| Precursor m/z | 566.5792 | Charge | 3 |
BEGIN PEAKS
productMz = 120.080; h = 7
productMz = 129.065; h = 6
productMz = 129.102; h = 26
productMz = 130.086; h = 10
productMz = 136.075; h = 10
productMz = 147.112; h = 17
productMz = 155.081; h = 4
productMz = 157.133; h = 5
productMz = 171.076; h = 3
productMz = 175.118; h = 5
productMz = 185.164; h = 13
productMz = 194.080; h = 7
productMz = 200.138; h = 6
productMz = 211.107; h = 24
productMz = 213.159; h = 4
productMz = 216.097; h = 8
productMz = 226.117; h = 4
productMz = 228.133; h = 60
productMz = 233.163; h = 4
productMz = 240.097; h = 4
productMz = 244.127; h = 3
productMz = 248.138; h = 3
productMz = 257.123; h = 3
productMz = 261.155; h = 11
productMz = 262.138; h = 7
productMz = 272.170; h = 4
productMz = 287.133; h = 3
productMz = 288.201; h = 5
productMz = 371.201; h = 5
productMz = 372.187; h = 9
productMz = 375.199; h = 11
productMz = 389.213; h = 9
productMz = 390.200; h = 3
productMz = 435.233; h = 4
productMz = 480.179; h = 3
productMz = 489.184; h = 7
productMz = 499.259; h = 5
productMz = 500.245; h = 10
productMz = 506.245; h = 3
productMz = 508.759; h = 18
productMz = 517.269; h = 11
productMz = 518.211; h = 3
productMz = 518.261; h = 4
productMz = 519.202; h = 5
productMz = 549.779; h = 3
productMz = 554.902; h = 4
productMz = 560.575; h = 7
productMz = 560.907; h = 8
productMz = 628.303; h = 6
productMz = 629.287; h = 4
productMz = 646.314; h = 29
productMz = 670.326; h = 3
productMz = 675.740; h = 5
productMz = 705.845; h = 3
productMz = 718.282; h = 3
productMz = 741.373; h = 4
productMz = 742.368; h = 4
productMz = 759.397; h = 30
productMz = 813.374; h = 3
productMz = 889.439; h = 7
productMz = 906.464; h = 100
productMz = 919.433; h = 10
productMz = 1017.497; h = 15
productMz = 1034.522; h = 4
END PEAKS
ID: QAEEAEEQSNVNLAK plus a calcium ion in place of two protons (+37.947 Da), site not determined (confidence 40%)
Precursor neutral mass: 1696.716 Da
Matched peaks: 129.102 [y1-H2O] | 147.112 [y1] | 130.086 [y1-NH3] | 560.907 [precursor-NH3+++] | 560.575 [precursor-H2O+++] | 200.138 [y2-H2O]

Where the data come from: Sample source (organism): Mus musculus. Experimental condition: strain: C57BL/6J; material: quadriceps muscle; extract: multiplexed kinase inhibitor bead enrichment. The proteins were cleaved with trypsin. Acquired on Q Exactive HF with HCD.